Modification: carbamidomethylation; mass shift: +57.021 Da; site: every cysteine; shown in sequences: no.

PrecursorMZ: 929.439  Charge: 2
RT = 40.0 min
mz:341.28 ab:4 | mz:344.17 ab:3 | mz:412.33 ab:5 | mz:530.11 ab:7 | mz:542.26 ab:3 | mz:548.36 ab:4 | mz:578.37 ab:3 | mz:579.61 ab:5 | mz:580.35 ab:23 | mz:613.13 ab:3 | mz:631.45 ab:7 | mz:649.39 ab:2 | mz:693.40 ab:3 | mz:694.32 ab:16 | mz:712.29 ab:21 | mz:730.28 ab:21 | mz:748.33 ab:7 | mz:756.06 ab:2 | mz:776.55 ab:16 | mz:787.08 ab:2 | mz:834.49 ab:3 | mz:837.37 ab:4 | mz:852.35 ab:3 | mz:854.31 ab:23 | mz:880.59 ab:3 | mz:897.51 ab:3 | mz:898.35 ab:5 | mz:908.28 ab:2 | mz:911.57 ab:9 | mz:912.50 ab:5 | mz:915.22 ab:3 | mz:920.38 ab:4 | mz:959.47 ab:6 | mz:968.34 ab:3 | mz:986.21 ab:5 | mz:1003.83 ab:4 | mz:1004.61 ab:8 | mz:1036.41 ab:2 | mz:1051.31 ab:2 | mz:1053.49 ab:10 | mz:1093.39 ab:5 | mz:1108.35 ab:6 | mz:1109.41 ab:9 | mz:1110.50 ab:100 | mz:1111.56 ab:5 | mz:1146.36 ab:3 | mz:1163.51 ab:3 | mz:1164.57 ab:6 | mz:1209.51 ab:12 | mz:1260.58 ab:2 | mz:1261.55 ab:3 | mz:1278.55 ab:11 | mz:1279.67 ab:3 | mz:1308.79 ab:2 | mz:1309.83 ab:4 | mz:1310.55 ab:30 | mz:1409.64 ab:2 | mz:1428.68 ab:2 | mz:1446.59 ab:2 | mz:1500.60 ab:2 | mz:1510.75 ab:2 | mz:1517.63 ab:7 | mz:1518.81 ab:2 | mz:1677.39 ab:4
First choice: SPYTVTVGQACNPAACR[Label:13C(6)] (prob. 99%)
Chemical formula: C70[13C]6H122N24O26S2
Matched intensity: 68%
Bond coverage: 11 of 16
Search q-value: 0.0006
Protein match: Filamin-A (Flna, Q8BTM8)
Taxon: Mus musculus
Neutral mass: 1856.863 Da
Order taken from the database: S1-Y3, Q9-A10, P13-A14, C16-R17
Peak identities: {"1110.50": "y10", "1310.55": "y12", "580.35": "y5", "854.31": "y7", "730.28": "b7-H2O", "694.32": "y6", "1209.51": "y11", "1278.55": "b12", "1053.49": "y9", "1004.61": "b10", "748.33": "b7", "1517.63": "b15", "1164.57": "b11", "412.33": "y3", "1111.56": "y10 M+1", "1093.39": "y10-NH3", "920.38": "p-H2O²⁺", "341.28": "y2", "548.36": "b5", "1261.55": "b12-NH3", "1279.67": "b12 M+1", "1446.59": "b14", "756.06": "y14²⁺", "1036.41": "y9-NH3", "649.39": "b6", "1518.81": "b15 M+1", "908.28": "y8-NH3", "1260.58": "b12-H2O", "1409.64": "y13", "1500.60": "b15-NH3", "1428.68": "b14-H2O", "1510.75": "y14"}

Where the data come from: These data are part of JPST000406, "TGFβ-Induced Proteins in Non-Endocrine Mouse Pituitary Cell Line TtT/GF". Organism(s): Mus musculus. Experimental condition: strain: TtT/GF; material: cultured cells; silac mix: vehicle (light) and TGFβ (heavy); fraction: fraction 22. Peptides were generated by digestion with trypsin. Measurements were performed with LTQ Orbitrap as the instrument. Low-resolution MS/MS; allow 0.5 m/z on fragment masses.